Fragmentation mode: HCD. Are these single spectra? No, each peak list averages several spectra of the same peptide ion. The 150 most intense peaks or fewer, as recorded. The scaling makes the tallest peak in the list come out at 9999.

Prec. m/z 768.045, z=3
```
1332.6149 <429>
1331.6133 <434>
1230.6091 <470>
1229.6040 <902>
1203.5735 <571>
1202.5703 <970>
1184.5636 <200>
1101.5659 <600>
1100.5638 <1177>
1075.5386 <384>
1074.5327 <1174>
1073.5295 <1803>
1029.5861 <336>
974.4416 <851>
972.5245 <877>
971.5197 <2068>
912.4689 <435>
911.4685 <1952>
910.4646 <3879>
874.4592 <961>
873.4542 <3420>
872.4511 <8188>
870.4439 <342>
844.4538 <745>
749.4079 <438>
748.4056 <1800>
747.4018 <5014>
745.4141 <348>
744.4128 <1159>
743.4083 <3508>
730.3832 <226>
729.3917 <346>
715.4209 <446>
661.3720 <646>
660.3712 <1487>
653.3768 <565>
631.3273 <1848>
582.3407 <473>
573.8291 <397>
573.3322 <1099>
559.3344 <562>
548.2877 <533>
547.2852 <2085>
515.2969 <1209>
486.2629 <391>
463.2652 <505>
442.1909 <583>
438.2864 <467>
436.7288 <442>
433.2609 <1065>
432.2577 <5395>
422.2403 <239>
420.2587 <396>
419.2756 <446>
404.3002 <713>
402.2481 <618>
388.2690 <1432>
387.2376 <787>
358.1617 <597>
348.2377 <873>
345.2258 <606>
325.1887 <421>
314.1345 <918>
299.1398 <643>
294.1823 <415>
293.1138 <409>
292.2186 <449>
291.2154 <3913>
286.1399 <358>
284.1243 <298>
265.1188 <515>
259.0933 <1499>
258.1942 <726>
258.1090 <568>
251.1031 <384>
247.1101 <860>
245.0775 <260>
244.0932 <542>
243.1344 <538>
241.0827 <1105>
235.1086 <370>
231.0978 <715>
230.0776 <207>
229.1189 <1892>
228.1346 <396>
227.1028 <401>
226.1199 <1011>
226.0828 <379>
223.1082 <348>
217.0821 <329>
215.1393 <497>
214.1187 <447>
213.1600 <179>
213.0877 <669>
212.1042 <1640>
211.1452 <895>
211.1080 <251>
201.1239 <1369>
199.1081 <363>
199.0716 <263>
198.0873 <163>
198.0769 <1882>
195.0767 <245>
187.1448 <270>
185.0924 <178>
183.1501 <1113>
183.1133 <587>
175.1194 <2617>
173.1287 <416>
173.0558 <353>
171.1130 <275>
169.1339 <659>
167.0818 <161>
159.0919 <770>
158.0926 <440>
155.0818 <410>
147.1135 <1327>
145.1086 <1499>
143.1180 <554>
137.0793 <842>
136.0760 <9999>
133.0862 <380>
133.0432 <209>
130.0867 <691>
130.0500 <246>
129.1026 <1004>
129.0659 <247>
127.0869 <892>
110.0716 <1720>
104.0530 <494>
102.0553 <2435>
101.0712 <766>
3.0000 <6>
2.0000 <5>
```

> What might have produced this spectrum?
(+144.10)-LEQDLEVEEYYSLDSGLR
Confidence: 0.99

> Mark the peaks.
- 136.0760: immonium Y
- 872.4511: b6
- 432.2577: y4
- 747.4018: y7
- 910.4646: y8
- 743.4083: b5
- 873.4542: b6 13C
- 175.1194: y1
- 102.0553: immonium E
- 547.2852: y5
- 971.5197: b7
- 911.4685: y8 13C
- 229.1189: internal DL
- 1073.5295: y9
- 748.4056: y7 13C
- 145.1086: intact tag
- 259.0933: internal EE
- 660.3712: y6
- 201.1239: internal SL
- 515.2969: b3
- 1100.5638: b8
- 1074.5327: y9 13C
- 744.4128: b5 13C
- 241.0827: internal EE-H2O
- 433.2609: y4 13C
- 1202.5703: y10
- 874.4592: b6 13C2
- 1229.6040: b9
- 972.5245: b7 13C
- 137.0793: immonium Y 13C
- 387.2376: b2
- 101.0712: immonium Q
- 844.4538: a6
- 258.1942: b1
- 231.0978: internal EE-CO
- 661.3720: y6 13C
- 345.2258: y3
- 1101.5659: b8 13C
- 358.1617: internal DLE
- 183.1133: internal SL-H2O
- 1203.5735: y10 13C
- 258.1090: internal EQ
- 143.1180: internal GL-CO
- 244.0932: internal QD
- 243.1344: internal LE
- 548.2877: y5 13C
- 265.1188: internal EY-CO
- 215.1393: internal LE-CO
- 1230.6091: b9 13C
- 715.4209: a5
- 158.0926: y1-NH3
- 749.4079: y7 13C2
- 912.4689: y8 13C2
- 1331.6133: y11
- 1332.6149: y11 13C
- 173.1287: internal SL-CO
- 293.1138: internal EY
- 1075.5386: y9 13C2
- 251.1031: internal YS
- 223.1082: internal YS-CO
- 745.4141: b5 13C2
- 729.3917: y7-H2O
- 171.1130: internal GL
- 730.3832: y7-H2O 13C
- 1184.5636: y10-H2O

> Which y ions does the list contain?
y1, y3, y4, y5, y6, y7, y8, y9, y10 and y11.

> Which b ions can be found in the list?
b1, b2, b3, b5, b6, b7, b8 and b9.